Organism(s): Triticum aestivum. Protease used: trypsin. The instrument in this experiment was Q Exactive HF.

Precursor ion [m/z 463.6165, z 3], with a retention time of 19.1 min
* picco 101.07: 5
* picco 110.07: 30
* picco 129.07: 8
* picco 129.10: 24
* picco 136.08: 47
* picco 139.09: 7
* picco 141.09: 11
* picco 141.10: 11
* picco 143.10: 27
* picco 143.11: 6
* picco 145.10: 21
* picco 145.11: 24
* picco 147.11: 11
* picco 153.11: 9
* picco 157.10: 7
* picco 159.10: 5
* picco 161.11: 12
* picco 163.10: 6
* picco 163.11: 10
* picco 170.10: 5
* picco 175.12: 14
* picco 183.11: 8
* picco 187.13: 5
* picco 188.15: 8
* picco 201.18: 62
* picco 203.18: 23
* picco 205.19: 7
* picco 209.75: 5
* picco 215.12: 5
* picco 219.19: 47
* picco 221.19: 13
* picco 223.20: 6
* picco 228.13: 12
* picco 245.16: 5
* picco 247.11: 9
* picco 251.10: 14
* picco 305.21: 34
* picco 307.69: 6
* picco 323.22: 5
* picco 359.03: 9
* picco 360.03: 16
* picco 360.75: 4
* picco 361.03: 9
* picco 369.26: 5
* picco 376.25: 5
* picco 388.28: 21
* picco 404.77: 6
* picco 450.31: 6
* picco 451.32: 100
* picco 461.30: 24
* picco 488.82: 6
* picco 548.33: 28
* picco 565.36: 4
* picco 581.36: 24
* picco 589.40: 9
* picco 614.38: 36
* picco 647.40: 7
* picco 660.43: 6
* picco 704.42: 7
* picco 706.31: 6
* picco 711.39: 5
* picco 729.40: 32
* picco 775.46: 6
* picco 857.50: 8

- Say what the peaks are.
  - 451.32: y1 +K[+304.2054]
- 614.38: y2 +Y
- 307.69: y2++
- 729.40: y3 +D
- 581.36: y4++ +K[+304.2054]
- 129.07: b2 +AG
- 228.13: b3 +V
- 660.43: b4 +K[+304.2054]
- 775.46: b5 +D
- 711.39: y3-H2O
- 101.07: a2
- 589.40: internal GVK[+304.2054]
- 647.40: internal VK[+304.2054]D
- 704.42: internal GVK[+304.2054]D
- 136.08: Y immonium
- 305.21: whole tag

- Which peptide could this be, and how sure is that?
  AGVK[+304.2054]DYK[+304.2054]
Chance of being right: 95%

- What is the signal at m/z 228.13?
  The ion b3 accounts for m/z 228.13: the first 3 residues (AGV), charge 1+.

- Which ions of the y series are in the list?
  y1, y2, y3 and y4.